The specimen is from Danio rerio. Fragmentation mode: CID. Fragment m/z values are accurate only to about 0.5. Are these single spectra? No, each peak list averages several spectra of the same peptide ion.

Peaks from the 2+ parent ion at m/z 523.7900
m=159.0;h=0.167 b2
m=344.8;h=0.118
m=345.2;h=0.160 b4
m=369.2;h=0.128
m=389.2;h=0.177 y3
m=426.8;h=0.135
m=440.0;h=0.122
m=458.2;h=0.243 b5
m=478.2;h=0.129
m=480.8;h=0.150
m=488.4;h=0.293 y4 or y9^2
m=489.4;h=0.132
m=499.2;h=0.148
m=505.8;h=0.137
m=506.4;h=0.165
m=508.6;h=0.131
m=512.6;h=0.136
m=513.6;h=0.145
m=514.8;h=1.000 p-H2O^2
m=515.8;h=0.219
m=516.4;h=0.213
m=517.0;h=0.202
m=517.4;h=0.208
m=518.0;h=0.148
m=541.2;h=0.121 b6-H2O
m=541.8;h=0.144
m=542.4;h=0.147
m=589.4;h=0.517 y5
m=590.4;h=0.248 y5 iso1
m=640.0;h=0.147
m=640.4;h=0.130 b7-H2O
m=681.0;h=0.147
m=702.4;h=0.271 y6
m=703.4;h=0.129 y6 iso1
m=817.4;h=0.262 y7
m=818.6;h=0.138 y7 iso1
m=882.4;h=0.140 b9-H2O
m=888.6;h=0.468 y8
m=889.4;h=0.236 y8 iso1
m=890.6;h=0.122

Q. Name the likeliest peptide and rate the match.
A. {"ASADLTVLEK": 0.99}

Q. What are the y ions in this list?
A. y3, y5, y6, y7 and y8.